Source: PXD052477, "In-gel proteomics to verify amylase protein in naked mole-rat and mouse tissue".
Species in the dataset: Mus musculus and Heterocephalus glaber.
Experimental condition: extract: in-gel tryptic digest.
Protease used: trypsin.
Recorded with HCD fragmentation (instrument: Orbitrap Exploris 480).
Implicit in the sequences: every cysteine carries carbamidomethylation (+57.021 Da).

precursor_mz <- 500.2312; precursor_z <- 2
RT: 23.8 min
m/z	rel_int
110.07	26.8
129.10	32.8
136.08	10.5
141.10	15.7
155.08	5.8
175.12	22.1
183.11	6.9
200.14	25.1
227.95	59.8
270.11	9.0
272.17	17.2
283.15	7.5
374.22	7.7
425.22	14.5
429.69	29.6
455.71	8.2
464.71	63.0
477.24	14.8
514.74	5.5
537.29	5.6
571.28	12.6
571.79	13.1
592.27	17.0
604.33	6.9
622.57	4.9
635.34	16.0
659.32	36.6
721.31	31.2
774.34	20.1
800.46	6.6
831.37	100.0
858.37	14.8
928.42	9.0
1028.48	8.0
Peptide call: APGDSFYSR (very strong)
Molecular formula: C44H62N12O15
Precursor error: +2.1 ppm
Intensity explained: 46%
Bonds covered: 6 of 8
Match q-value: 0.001
Measured neutral mass: 998.448 Da
Residues whose order the peaks leave open: S5-F6, Y7-S8
Ions assigned:
immonium Y 136.08
a2 141.10
int(PG) 155.08
y1 175.12
int(PGD) 270.11
y3 425.22
y8-H2O++ 455.71
y8++ 464.71
y5 659.32
y6 774.34
y7 831.37
y8 928.42